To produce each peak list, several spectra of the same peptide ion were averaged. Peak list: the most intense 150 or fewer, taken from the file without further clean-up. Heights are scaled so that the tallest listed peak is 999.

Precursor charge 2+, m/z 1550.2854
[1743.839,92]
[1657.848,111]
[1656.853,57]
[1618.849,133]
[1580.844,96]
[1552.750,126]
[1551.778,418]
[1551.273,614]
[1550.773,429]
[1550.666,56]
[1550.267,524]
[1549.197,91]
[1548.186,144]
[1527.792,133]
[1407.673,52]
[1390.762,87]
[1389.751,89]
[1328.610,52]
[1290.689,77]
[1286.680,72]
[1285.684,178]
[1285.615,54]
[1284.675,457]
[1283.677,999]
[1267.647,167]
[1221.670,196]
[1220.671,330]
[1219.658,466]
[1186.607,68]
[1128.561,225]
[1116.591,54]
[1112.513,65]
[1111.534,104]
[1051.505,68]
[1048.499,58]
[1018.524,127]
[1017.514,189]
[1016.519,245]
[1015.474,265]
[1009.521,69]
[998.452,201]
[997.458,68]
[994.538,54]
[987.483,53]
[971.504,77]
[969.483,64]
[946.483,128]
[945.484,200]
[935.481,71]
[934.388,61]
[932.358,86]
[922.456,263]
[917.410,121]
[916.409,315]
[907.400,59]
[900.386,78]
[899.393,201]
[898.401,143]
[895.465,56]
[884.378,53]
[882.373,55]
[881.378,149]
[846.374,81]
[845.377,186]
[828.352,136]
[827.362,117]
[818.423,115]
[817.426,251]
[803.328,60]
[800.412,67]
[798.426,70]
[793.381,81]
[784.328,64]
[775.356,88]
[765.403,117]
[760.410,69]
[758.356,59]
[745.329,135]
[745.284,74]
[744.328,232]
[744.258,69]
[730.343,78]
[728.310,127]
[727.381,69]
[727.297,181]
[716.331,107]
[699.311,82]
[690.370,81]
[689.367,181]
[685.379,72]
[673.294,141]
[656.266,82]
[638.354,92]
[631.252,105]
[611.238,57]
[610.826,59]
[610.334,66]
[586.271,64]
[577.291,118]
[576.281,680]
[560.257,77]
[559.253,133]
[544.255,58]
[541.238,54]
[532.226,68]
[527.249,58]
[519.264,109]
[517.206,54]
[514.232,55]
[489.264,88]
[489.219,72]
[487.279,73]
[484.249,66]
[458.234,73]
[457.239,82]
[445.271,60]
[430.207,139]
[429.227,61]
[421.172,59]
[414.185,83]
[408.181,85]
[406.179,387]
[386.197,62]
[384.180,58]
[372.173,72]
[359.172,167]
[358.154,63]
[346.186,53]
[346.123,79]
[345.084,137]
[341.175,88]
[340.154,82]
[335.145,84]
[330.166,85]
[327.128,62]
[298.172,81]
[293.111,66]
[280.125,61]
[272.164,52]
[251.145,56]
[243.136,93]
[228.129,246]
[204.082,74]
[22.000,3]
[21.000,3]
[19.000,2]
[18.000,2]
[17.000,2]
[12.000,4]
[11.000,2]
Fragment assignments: y2+ at 335.145 | y3+ at 406.179 | y4+ at 519.264 | y5+ at 576.281 | y6+ at 689.367 | y7+ at 760.410 | y8+ at 817.426 | y9+ at 945.484 | y10+ at 1016.519 | y12+ at 1186.607 | y13+ at 1283.677 | y15+ at 1527.792 | y16+ at 1656.853 | b2+ at 228.129 | b3+ at 359.172 | b4+ at 430.207 | b5+ at 559.253 | b6+ at 673.294 | b7+ at 744.328 | b8+ at 845.377 | b9+ at 916.409 | b10+ at 1015.474 | b11+ at 1128.561 | y8-NH3+ at 800.412 | b5-H2O+ at 541.238 | b6-NH3+ at 656.266 | b7-NH3+ at 727.297 | b8-H2O+ at 827.362 | b8-NH3+ at 828.352 | b9-H2O+ at 898.401 | b9-NH3+ at 899.393 | b10-H2O+ at 997.458 | b10-NH3+ at 998.452 | b11-NH3+ at 1111.534 | a7+ at 716.331 | a10+ at 987.483 | precursor++ at 1550.267 | internal VEE at 358.154 | internal LSVE at 429.227 | b5+ M+1 at 560.257 | y5+ M+1 at 577.291 | y6+ M+1 at 690.370 | b7-NH3+ M+1 at 728.310 | b7+ M+1 at 745.329 | y8+ M+1 at 818.423 | b8+ M+1 at 846.374 | b9-NH3+ M+1 at 900.386 | b9+ M+1 at 917.410 | y9+ M+1 at 946.483 | y10+ M+1 at 1017.514 | y10+ M+2 at 1018.524 | y13+ M+1 at 1284.675 | y13+ M+2 at 1285.684 | y13+ M+3 at 1286.680 | precursor++ M+1 at 1550.773 | precursor++ M+2 at 1551.273 | precursor++ M+3 at 1551.778 | y16+ M+1 at 1657.848
Candidate sequences:
- LNMAENATAVLSVEEMLPAVAQGAIGIAC[Carbamidomethyl]R [0.98]
Modified residues: carbamidomethylation on C29

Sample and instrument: Biological source: Zea mays. Fragmentation was carried out by CID.